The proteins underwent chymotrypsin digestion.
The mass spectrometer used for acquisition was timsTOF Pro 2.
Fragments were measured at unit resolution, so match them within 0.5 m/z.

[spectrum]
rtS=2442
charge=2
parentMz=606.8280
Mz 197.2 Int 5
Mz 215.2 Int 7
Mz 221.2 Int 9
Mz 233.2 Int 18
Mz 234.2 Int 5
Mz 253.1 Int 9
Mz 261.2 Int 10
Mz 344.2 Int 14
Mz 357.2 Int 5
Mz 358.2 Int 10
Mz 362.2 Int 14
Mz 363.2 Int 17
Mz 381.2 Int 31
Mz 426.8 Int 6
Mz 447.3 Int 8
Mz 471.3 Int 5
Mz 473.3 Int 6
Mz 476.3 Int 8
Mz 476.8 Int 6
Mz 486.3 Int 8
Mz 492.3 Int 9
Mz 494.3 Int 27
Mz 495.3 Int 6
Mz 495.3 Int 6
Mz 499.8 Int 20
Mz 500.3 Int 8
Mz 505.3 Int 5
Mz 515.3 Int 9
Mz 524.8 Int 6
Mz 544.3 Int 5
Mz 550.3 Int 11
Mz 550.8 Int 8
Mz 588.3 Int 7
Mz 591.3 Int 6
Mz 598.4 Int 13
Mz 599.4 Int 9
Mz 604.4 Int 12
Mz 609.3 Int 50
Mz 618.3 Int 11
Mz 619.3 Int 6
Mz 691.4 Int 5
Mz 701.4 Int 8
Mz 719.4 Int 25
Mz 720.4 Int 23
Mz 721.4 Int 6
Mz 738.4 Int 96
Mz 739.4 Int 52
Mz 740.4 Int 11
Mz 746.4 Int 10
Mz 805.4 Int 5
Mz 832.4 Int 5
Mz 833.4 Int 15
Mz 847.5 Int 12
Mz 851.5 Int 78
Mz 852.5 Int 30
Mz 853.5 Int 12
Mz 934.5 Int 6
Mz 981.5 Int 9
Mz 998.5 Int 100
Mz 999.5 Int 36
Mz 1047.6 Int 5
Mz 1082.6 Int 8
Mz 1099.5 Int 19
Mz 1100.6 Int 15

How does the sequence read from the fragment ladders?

The precursor at m/z 606.8280 with charge 2+ has a neutral mass of 1211.641 Da.

y ions in order from the C-terminus, measured from water plus a proton (19.018):
y2 253.1: +234.1 = possibly A + Y, or F + S, or H + P, or M(+15.99) + S (order not shown)
y3 381.2: +128.1 = K/Q
y4 494.3: +113.1 = L/I
y5 609.3: +115.0 = D
y6 738.4: +129.1 = E
y7 851.5: +113.1 = L/I
y8 998.5: +147.0 = F
y9 1099.5: +101.0 = T
Subtracting the last y ion from MH+: 113.1 = L/I

From the N-terminus, the b series, with one proton (1.007) as its origin:
b2 215.2: +214.2 = possibly D + V, or L/I + T (order not shown)
b3 362.2: +147.0 = F
b5 604.4: +242.2 = possibly E + L/I, or K/Q + N (order not shown)
b6 719.4: +115.0 = D
b7 832.4: +113.0 = L/I
b9 1047.6: +215.2 = possibly K/Q + S, or N + T (order not shown)
The whole peptide (MH+ - H2O) lies 147.0 above the last b ion, matching F

The complement of y 253.1 lies 87.0 from b 1047.6: S

ITFLEDLKSF, calculated mass 1211.644 Da, is the peptide that was matched. Telling L from I or K from Q takes more than these masses.

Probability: 99%
Explained peaks: 998.5 = y8, 738.4 = y6, 851.5 = y7, 739.4 = y6 13C, 609.3 = y5, 999.5 = y8 13C, 381.2 = y3, 852.5 = y7 13C, 494.3 = y4, 719.4 = b6, 499.8 = y8²⁺, 1099.5 = y9, 363.2 = y3-H2O, 833.4 = y7-H2O, 1100.6 = y9 13C, 344.2 = b3-H2O, 362.2 = b3, 604.4 = b5, 550.3 = y9²⁺, 981.5 = y8-NH3, 253.1 = y2, 1082.6 = y9-NH3, 447.3 = a4, 476.3 = y4-H2O, 701.4 = b6-H2O, 215.2 = b2, 591.3 = y5-H2O, 495.3 = y4 13C, 197.2 = b2-H2O, 832.4 = b7, 691.4 = a6, 1047.6 = b9